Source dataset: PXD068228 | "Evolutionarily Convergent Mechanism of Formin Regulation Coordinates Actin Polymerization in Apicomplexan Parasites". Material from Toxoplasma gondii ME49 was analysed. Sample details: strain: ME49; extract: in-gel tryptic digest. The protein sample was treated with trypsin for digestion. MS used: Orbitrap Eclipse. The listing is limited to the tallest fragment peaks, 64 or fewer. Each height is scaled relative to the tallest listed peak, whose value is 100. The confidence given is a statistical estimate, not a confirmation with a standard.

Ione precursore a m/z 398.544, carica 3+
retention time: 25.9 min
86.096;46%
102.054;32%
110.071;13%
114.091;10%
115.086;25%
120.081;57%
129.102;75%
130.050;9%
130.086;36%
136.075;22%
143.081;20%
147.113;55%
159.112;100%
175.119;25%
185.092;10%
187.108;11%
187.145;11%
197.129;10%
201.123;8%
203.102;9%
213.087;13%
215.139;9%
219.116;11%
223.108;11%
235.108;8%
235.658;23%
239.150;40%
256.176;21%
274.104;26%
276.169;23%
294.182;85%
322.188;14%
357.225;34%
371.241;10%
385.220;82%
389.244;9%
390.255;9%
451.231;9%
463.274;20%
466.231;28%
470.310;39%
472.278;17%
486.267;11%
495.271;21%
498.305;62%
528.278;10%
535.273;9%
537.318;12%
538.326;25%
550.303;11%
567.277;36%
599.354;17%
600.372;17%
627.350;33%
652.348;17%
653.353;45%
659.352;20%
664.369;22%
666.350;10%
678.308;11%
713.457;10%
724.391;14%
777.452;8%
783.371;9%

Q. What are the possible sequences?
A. VRELETGDFK [near certain]

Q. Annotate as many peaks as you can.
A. 147.11 (y1) | 294.18 (y2) | 466.23 (y4) | 567.28 (y5) | 256.18 (b2) | 385.22 (b3) | 498.31 (b4) | 627.35 (b5) | 129.10 (y1-H2O) | 130.09 (y1-NH3) | 276.17 (y2-H2O) | 678.31 (y6-H2O) | 239.15 (b2-NH3) | 120.08 (b2-NH3++) | 357.23 (a3) | 470.31 (a4) | 599.35 (a5) | 274.10 (internal TGD) | 528.28 (internal RELE) | 86.10 (imm L/I) | 102.05 (imm E)